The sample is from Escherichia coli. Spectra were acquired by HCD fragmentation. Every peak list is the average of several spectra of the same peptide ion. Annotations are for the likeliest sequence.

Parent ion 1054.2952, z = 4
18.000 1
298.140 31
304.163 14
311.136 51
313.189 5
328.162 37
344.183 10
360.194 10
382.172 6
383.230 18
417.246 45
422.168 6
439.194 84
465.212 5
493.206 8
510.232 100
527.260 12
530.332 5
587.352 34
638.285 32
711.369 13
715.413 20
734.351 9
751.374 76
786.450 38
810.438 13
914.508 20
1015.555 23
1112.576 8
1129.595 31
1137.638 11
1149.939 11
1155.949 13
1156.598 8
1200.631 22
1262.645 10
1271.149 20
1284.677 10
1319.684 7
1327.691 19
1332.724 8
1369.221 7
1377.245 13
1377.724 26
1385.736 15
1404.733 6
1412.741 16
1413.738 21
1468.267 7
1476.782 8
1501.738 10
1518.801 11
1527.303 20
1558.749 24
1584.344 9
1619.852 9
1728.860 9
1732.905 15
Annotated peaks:
y2 +ER	304.163
y3 +L	417.246
y4 +I	530.332
y5 +G	587.352
y6 +Q	715.413
y7 +A	786.450
y8 +Q	914.508
y9 +T	1015.555
y10 +N	1129.595
y11 +A	1200.631
y14 +GDE	1501.738
y15 +G	1558.749
y17 +GL	1728.860
y24(2+)	1271.149
y25(2+) +I	1327.691
y27(2+) +AV	1412.741
y28(2+) +Q	1476.782
y29(2+) +T	1527.303
b3 +Q(pyro)QA	311.136
b4 +Q	439.194
b5 +A	510.232
b6 +Q	638.285
b7 +L	751.374
b12	1262.645
b27(2+)	1385.736
y10-NH3	1112.576
y28-NH3(2+)	1468.267
b4-NH3	422.168
b5-NH3	493.206
b7-NH3	734.351
PEA internal	298.140
AQL internal	313.189
QAQ internal	328.162
Leading candidate: Q(pyro)QAQAQLPEAITQAVIGRPINFQGLGGDEANTQAQGILER, 0.99
Mods: cyclisation to pyroglutamate on Q1; Formula: C181H293N55O61; Intensity explained: 76%; Bond coverage: 24 of 39; From protein: Uncharacterized chaperone protein YegD (yegD, P36928); Residues whose order the peaks leave open: Q1-A3, P8-I11, A14-V15, G17-Q23, G24-L25, D28-E29, E39-R40